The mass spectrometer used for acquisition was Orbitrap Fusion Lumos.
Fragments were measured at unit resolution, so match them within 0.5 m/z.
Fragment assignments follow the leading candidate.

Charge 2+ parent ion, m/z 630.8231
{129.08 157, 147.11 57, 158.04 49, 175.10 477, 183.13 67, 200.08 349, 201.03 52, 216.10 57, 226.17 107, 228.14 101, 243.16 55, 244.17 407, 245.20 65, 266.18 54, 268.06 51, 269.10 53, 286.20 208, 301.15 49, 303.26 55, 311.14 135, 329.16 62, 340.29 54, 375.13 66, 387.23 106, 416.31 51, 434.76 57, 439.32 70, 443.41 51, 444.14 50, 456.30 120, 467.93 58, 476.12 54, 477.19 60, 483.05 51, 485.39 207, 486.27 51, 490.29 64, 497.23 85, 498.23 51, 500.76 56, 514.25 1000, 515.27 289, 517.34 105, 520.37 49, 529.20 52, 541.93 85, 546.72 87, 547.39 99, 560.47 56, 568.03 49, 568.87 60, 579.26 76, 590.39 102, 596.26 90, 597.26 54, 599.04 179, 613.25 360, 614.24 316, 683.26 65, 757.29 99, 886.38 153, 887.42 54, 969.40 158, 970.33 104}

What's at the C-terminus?
Arginine, R.

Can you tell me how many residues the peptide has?
Residues: 10.

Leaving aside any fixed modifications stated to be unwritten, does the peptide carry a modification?
Yes, it is modified: oxidation on M3.

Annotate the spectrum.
{"y1 +R": 175.10, "y2 +K": 303.26, "y4 +PN": 514.25, "y6 +KD": 757.29, "y7 +E": 886.38, "y8^2+ +M(ox)": 517.34, "b2 +NL": 228.14, "b3 +M(ox)": 375.13, "y1-17": 158.04, "y2-17": 286.20, "y4-17": 497.23, "a2": 200.08, "a4": 476.12, "y4 isotope": 515.27, "y7 isotope": 887.42}

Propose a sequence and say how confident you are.
#1 NLM(ox)EKDPNKR (99%)

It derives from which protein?
Calcium/calmodulin-dependent protein kinase type 1D (Camk1d, Q8BW96), residues 258 to 267.

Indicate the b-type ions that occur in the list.
b2 and b3.

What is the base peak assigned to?
The peak at m/z 514.25 is y4: the last 4 residues (PNKR), charge 1+.

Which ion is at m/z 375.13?
m/z 375.13: b3, the first 3 residues (NLM), charge 1+.